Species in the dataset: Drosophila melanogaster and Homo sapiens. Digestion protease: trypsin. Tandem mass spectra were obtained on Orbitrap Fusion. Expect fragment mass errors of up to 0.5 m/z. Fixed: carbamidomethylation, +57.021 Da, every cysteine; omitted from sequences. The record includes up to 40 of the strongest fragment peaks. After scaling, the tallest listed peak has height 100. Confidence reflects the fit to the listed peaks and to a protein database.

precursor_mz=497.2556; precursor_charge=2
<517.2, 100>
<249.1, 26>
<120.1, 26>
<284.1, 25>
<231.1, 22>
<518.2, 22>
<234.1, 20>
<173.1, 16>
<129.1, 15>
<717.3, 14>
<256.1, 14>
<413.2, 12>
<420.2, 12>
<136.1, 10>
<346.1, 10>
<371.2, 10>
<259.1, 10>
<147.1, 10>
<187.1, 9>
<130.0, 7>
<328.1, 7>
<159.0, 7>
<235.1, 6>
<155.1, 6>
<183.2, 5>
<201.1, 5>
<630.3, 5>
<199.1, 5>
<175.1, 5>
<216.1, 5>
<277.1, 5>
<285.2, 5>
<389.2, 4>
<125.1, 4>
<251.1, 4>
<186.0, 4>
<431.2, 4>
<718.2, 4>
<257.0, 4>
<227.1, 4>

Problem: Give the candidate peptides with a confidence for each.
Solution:
1. EFSIPWSK: 99%

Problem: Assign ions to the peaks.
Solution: {"517.2": "y4", "249.1": "a2", "120.1": "immonium F", "518.2": "y4 iso1", "234.1": "y2", "129.1": "y1-H2O", "717.3": "y6", "420.2": "y3", "346.1": "b3-H2O", "259.1": "b2-H2O", "147.1": "y1", "159.0": "immonium W", "630.3": "y5", "216.1": "y2-H2O", "277.1": "b2", "718.2": "y6 iso1"}

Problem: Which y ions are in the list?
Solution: y1, y2, y3, y4, y5 and y6.

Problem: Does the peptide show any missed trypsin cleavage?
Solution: Missed sites: 0.